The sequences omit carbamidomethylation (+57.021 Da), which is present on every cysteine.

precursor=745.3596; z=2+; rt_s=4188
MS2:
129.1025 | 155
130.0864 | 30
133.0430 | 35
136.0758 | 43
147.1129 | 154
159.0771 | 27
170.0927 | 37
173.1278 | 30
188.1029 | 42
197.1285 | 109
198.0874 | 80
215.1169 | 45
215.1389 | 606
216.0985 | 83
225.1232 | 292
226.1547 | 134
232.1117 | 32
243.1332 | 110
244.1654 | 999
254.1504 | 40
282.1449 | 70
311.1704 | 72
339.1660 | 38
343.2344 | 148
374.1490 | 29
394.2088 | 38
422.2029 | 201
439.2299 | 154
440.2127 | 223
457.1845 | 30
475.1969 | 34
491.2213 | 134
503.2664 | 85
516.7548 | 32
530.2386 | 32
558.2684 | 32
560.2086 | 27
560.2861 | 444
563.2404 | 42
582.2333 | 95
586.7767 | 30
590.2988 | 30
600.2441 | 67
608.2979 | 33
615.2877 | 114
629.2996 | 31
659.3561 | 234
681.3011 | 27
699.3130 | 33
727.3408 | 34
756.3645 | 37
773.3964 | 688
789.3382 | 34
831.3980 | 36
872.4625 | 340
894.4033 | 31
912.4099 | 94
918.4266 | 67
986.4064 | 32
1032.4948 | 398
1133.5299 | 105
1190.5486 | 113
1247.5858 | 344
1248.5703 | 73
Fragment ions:
244.1654 → y2
773.3964 → y7
215.1389 → a2
560.2861 → y5
1032.4948 → y9
1247.5858 → y12
872.4625 → y8
225.1232 → b2-H2O
659.3561 → y6
440.2127 → b5-H2O
129.1025 → y1-H2O
147.1129 → y1
343.2344 → y3
226.1547 → y2-H2O
615.2877 → y12-H2O²⁺
1190.5486 → y11
243.1332 → b2
197.1285 → int. VP
1133.5299 → y10
503.2664 → y4
216.0985 → int. GGT
198.0874 → int. GGT-H2O
282.1449 → b3-H2O
600.2441 → b6-H2O
339.1660 → b4-H2O
756.3645 → y7-NH3
133.0430 → Imm-C(cam)
475.1969 → int. TCVN
699.3130 → b7-H2O
558.2684 → y10-H2O²⁺
516.7548 → y9²⁺
130.0864 → y1-NH3
586.7767 → y11-H2O²⁺
374.1490 → int. CVN
159.0771 → int. GT
Putative peptide: ELGGTCVNVGCVPK 99%
Chemical formula: C61H104N18O21S2
Theoretical neutral mass: 1488.7065 Da
Mass error: -1.2 ppm
Bonds covered: 12 of 13
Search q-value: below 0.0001

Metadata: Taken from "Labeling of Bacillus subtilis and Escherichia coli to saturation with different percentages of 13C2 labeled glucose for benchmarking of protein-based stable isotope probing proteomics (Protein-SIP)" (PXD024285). Species in the dataset: Escherichia coli and Bacillus subtilis subsp. subtilis 6051-HGW. Benchmark for protein-based stable isotope probing: Escherichia coli and Bacillus subtilis pure cultures were grown to saturation labeling with glucose in which 0 to 10% was replaced by single-carbon labeled 13C2 glucose (eight levels, triplicate cultures). Proteomes were measured to test algorithms estimating 13C content of peptides. Sample conditions: strain: K12; material: cells; medium: M9 minimal medium with glucose; treatment: glucose-2-13C labeling; dose: 0% 13C2 glucose (natural abundance). Digest: trypsin. MS2 spectra: HCD, acquired on Q Exactive Plus.